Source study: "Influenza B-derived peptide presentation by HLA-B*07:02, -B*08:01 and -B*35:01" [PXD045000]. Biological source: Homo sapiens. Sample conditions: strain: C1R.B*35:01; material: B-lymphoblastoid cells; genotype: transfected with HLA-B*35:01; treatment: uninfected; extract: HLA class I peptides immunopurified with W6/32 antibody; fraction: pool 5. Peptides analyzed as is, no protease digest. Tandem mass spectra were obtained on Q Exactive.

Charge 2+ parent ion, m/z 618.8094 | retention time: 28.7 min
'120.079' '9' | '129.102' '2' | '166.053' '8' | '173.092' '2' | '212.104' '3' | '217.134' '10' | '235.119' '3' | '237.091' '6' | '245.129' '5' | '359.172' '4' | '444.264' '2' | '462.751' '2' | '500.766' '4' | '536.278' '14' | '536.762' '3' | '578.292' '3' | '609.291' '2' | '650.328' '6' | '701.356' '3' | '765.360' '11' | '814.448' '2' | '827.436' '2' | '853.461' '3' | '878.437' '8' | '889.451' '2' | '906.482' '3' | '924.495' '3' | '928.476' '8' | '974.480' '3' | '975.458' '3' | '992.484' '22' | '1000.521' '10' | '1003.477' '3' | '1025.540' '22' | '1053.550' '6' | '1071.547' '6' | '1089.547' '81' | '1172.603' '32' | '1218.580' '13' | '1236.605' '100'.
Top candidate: FPNIDREKAM(+15.99)
ID confidence: 99%
PTMs: oxidation on M10 | Formula: C53H85N15O17S | Theoretical neutral mass: 1235.5969 Da | Precursor mass error: +6.0 ppm | Share of listed intensity explained: 81% | Bond coverage: 7 of 9 | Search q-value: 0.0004 | Neutral mass: 1235.604 Da
Ion assignments: 166.053 y1 | 237.091 y2 | 650.328 y5 | 765.360 y6 | 878.437 y7 | 992.484 y8 | 1089.547 y9 | 245.129 b2 | 359.172 b3 | 1000.521 b8 | 500.766 b8^2 | 1071.547 b9 | 536.278 b9^2 | 173.092 y2-CH4SO | 701.356 y6-CH4SO | 814.448 y7-CH4SO | 974.480 y8-H2O | 975.458 y8-NH3 | 1025.540 y9-CH4SO | 536.762 y9-NH3^2 | 1053.550 b9-H2O | 217.134 a2 | 1236.605 precursor | 212.104 int. PN | 120.079 imm F